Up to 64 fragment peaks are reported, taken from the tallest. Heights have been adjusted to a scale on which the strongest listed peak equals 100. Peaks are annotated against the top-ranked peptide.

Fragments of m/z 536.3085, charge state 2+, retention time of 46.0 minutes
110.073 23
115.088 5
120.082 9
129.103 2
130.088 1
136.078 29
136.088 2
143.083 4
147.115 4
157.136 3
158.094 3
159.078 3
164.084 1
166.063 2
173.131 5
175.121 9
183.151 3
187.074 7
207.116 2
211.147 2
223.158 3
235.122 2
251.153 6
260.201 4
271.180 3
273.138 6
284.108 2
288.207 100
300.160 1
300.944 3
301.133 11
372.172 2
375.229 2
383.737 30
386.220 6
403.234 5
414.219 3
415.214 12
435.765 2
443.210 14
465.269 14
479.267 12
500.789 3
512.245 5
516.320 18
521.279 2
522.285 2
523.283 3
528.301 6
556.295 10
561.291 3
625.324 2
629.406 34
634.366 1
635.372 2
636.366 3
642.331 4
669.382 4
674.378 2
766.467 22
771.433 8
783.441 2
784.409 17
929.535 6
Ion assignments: 175.121 [y1] | 288.207 [y2] | 403.234 [y3] | 516.320 [y4] | 629.406 [y5] | 766.467 [y6] | 383.737 [y6^2+] | 929.535 [y7] | 465.269 [y7^2+] | 500.789 [y8^2+] | 143.083 [b2] | 443.210 [b4] | 556.295 [b5] | 669.382 [b6] | 784.409 [b7] | 158.094 [y1-NH3] | 271.180 [y2-NH3] | 115.088 [a2] | 415.214 [a4] | 528.301 [a5] | 223.158 [internal HL-CO] | 251.153 [internal HL] | 273.138 [internal YH-CO] | 301.133 [internal YH] | 372.172 [internal AYH] | 414.219 [internal YHL] | 479.267 [internal HLLD] | 110.073 [immonium H] | 136.078 [immonium Y]
Suggested sequence: AAYHLLDLR
Probability: 99%
Formula: C49H78N14O13
Calculated monoisotopic mass: 1070.5873 Da
Explained intensity: 80%
Cleavages seen: 8 of 8
Measured neutral mass: 1070.602 Da

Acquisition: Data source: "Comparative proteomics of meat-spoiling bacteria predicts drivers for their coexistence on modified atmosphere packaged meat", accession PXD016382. Experimental condition: material: bacterial cells; medium: meat simulation medium; time: exponential growth phase. The digestion used trypsin. The mass spectrometer used was Q Exactive HF-X, with HCD as the fragmentation method.